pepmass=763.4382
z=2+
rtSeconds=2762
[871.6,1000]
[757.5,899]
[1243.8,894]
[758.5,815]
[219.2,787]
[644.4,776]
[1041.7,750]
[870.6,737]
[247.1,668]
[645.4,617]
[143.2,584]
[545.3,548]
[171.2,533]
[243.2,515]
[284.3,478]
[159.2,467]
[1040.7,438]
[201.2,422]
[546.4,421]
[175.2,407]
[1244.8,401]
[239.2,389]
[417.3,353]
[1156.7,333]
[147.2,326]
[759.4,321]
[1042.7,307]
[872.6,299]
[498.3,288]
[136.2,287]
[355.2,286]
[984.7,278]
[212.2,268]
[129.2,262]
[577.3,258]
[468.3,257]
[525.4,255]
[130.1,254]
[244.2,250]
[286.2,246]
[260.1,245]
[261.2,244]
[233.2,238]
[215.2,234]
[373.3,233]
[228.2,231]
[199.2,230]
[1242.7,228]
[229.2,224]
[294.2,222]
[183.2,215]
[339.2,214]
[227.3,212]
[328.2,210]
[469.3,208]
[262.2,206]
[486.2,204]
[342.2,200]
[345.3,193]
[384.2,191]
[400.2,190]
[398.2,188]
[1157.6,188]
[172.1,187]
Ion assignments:
- 175.2: y(1)
- 417.3: y(3)
- 545.3: y(4)
- 644.4: y(5)
- 757.5: y(6)
- 870.6: y(7)
- 1040.7: y(9)
- 1242.7: y(11)
- 171.2: b(2)
- 284.3: b(3)
- 486.2: b(5)
- 286.2: y(2)-NH3
- 400.2: y(3)-NH3
- 468.3: b(5)-H2O
- 525.4: b(6)-H2O
- 143.2: a(2)
Match: GLISDGLLLVQNQR
Confidence: 99%
Mods: none
Elemental formula: C66H116N20O21
Bonds covered: 9 of 13
Protein's organism: Apis mellifera
Neutral mass: 1524.862 Da

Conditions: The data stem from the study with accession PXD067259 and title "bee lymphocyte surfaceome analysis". The sample derives from Apis mellifera. Experimental condition: material: hemocytes; extract: cell-surface tryptic shaving peptides. Protease for the digest: trypsin. Instrument: Orbitrap Exploris 240, HCD. Fragments were measured at unit resolution, so match them within 0.5 m/z.